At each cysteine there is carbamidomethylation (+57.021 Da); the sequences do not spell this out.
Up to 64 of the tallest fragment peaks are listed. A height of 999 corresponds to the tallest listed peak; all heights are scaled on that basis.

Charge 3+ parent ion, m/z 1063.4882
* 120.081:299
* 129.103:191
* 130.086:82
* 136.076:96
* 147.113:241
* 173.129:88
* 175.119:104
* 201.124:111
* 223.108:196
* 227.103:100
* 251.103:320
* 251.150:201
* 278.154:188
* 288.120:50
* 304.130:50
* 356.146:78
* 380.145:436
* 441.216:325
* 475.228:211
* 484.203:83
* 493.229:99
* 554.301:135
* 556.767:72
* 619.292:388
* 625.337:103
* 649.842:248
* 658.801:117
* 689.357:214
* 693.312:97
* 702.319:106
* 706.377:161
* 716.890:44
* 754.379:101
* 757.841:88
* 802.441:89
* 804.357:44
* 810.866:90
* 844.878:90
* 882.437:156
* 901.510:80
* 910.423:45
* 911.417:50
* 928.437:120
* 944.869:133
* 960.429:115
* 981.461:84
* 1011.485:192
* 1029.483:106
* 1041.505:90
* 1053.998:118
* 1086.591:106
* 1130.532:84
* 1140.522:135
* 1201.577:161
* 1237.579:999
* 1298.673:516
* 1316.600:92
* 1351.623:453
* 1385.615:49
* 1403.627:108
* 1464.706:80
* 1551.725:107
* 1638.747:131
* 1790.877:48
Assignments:
- y1 +K, 147.113
- y2 +M, 278.154
- y3 +Y, 441.216
- y4 +L, 554.301
- y5 +A, 625.337
- y6 +E, 754.379
- y7 +Q, 882.437
- y8 +E, 1011.485
- y9 +E, 1140.522
- y10 +P, 1237.579
- y10^2, 619.292
- y11 +N, 1351.623
- y12 +L, 1464.706
- y13 +S, 1551.725
- b2 +LH, 251.150
- b9, 928.437
- b10 +T, 1029.483
- b11 +T, 1130.532
- b12 +A, 1201.577
- b13 +D, 1316.600
- b13^2, 658.801
- b14 +S, 1403.627
- b14^2, 702.319
- y1-18, 129.103
- y1-17, 130.086
- b9-18, 910.423
- b11-18^2, 556.767
- b14-18, 1385.615
- b14-18^2, 693.312
- internal-SL-28, 173.129
- internal-SL, 201.124
- internal-PE, 227.103
- internal-TAD, 288.120
- internal-PEE, 356.146
- internal-PEEQ, 484.203
- imm F, 120.081
- imm Y, 136.076
Shortlist:
1. LHSLSTSSDTTADSFSSLNPEEQEALYMK	99%
PTMs: none; Elemental formula: C135H210N34O53S; Matched intensity: 61%; Cleavages seen: 20 of 28; Protein match: Oxysterol-binding protein-related protein 7 (OSBPL7, Q9BZF2); Measured neutral mass: 3187.443 Da; Order not fixed by the main ion series: L1-H2, S3-D9, F15-S16

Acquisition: Source species: Homo sapiens. The proteins had been digested by trypsin. MS2 fragmentation method: HCD.